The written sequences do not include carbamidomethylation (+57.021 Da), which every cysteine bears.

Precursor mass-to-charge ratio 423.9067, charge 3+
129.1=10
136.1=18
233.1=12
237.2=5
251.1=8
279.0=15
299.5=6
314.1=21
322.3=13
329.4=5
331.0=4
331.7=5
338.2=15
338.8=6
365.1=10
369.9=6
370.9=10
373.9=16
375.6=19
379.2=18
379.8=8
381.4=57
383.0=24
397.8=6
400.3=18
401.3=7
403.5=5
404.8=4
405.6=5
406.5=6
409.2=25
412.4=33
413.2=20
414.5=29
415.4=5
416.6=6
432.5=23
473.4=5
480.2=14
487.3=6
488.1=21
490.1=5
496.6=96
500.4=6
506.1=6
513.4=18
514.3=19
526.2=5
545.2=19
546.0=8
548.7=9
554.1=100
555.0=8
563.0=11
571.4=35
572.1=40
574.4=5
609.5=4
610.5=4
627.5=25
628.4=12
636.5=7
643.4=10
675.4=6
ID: YDKVHNIRPK 99%
Formula: C57H92N18O15
Calculated mass: 1268.6990 Da
Precursor error: -0.5 ppm
Intensity explained: 40%
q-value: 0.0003
From protein: Phosphomannomutase (PMM, Q7XPW5)
Organism: Oryza sativa
Precursor neutral mass: 1268.698 Da
Fragment annotation:
y3 400.3
y4 513.4
y5 627.5
y6(2+) 383.0
y7(2+) 432.5
y8(2+) 496.6
y9(2+) 554.1
b2 279.0
b5 643.4
b5(2+) 322.3
a2 251.1
b6(2+) or a3 379.2
immonium Y 136.1
y3 iso1 401.3
y5 iso1 628.4

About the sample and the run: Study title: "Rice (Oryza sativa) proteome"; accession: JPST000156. The sample was obtained from Oryza sativa. The sample: material: undifferentiated cultured cells; extract: tryptic digest. Proteins were proteolysed with trypsin. Instrument | LTQ Orbitrap. The fragment scans are low resolution (about ±0.5 m/z).